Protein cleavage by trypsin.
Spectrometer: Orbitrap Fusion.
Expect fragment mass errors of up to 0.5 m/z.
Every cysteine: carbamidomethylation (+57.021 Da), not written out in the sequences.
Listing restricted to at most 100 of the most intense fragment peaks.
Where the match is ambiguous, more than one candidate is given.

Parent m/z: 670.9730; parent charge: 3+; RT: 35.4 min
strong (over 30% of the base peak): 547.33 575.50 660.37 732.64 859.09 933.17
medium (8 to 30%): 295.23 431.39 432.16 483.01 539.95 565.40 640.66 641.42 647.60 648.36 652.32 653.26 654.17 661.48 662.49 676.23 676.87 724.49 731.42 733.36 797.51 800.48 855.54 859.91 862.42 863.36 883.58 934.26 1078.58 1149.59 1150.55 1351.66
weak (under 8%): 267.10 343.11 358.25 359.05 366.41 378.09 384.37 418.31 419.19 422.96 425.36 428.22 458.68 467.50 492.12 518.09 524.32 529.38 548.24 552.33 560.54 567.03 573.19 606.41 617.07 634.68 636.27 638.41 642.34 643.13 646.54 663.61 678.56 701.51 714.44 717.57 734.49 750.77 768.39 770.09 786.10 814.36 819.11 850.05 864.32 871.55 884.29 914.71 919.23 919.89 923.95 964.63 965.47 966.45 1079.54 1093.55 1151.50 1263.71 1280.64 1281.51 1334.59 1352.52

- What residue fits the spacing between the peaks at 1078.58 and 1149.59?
  The step is 71.01; alanine (A) has residue mass 71.04 and matches it.

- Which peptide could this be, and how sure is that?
    YMPADEEELAMALEDGVK	99%

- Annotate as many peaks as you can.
  m/z 267.10: a2
m/z 295.23: b2
m/z 418.31: y4
m/z 539.95: b9^2+
m/z 547.33: y5
m/z 548.24: y5 iso1
m/z 575.50: b10^2+
m/z 640.66: b11^2+
m/z 653.26: y12^2+
m/z 660.37: y6
m/z 676.23: b12^2+
m/z 731.42: y7
m/z 732.64: b13^2+
m/z 797.51: b14^2+
m/z 859.09: y16^2+
m/z 862.42: y8
m/z 863.36: y8 iso1
m/z 883.58: b16^2+
m/z 933.17: b17^2+
m/z 1078.58: b9
m/z 1079.54: b9 iso1
m/z 1149.59: b10
m/z 1150.55: b10 iso1
m/z 1280.64: b11
m/z 1351.66: b12
m/z 1352.52: b12 iso1

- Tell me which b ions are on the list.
  b2, b9, b10, b11, b12, b13, b14, b16 and b17.

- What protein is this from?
  Selenate reductase subunit YgfK (B2M23_18870, A0AAC9QXC5), residues 704 to 721 (not unique: other genes encoding it, 2).

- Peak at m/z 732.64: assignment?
  That peak, m/z 732.64, is b13^2+: the first 13 residues (YMPADEEELAMAL), charge 2+.

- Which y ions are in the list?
  y4, y5, y6, y7, y8, y12 and y16.